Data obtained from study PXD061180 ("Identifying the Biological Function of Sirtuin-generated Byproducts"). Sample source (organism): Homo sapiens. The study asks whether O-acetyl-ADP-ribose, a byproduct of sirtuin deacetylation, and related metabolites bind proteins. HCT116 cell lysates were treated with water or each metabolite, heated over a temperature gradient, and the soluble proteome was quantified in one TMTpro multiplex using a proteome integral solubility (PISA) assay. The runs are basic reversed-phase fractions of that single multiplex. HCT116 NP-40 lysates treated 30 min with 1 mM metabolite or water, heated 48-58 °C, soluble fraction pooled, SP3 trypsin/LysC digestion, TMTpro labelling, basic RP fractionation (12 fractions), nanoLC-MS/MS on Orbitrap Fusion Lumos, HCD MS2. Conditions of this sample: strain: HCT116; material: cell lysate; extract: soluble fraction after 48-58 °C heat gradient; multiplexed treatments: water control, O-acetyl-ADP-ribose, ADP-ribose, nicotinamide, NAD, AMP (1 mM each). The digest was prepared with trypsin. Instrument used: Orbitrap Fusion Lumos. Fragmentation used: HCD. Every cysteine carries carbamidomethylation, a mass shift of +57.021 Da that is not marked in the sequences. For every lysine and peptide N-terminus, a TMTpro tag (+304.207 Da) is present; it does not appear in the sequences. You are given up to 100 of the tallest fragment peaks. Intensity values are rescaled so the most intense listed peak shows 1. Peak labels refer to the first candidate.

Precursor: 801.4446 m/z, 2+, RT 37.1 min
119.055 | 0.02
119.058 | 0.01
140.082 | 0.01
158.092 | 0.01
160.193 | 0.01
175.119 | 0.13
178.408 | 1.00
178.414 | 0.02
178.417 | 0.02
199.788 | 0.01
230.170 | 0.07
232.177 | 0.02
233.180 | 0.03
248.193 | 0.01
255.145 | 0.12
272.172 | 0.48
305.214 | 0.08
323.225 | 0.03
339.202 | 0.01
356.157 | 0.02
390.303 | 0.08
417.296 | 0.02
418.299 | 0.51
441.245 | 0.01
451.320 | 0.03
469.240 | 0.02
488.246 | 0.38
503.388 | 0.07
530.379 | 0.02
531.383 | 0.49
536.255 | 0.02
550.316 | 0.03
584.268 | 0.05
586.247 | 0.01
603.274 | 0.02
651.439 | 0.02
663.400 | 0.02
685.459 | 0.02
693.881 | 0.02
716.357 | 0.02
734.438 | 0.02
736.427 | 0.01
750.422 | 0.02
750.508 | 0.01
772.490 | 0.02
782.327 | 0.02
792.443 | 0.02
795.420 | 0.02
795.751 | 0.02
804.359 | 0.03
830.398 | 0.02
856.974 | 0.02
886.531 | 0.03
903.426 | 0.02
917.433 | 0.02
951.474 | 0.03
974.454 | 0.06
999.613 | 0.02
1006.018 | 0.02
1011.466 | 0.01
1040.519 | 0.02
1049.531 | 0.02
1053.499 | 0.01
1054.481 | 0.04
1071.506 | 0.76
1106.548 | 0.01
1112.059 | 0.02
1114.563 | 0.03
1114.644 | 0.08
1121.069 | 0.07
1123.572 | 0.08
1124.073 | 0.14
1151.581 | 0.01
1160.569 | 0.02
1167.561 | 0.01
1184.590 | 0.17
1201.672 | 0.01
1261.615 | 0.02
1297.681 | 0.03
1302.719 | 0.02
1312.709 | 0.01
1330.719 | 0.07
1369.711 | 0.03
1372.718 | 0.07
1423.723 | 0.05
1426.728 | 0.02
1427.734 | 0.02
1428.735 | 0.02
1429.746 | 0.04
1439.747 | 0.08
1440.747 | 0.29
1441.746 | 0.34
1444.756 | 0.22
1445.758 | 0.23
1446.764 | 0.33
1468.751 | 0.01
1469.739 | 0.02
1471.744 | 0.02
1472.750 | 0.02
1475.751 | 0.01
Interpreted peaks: y1 +R = 175.119, y2 +P = 272.172, y4 +SE = 488.246, y5 +D = 603.274, y6 +L = 716.357, y7 +N = 830.398, y8 +S = 917.433, y9 +G = 974.454, y10 +P = 1071.506, y10^2 = 536.255, y11 +I = 1184.590, b1 +L = 418.299, b2 +I = 531.383, b4 +PG = 685.459, b5 +S = 772.490, b6 +N = 886.531, b7 +L = 999.613, b8 +D = 1114.644, b9 +S = 1201.672, b10 +E = 1330.719, y1-NH3 = 158.092, y2-NH3 = 255.145, y5-NH3 = 586.247, y10-H2O = 1053.499, y10-NH3 = 1054.481, y11-NH3 = 1167.561, b10-H2O = 1312.709, a1 = 390.303, a2 = 503.388, a10 = 1302.719, parent-H2O^2 = 792.443, internal PGSN = 356.157, internal PGSNL = 469.240, internal PGSNLD = 584.268, cleaved tag = 305.214
Best hit: LIPGSNLDSEPR, 99%
Mods: only the fixed ones
Monoisotopic mass: 1600.8745 Da
Matched intensity: 50%
From protein: Protein GOLM2 (GOLM2, Q6P4E1)
Neutral mass: 1600.875 Da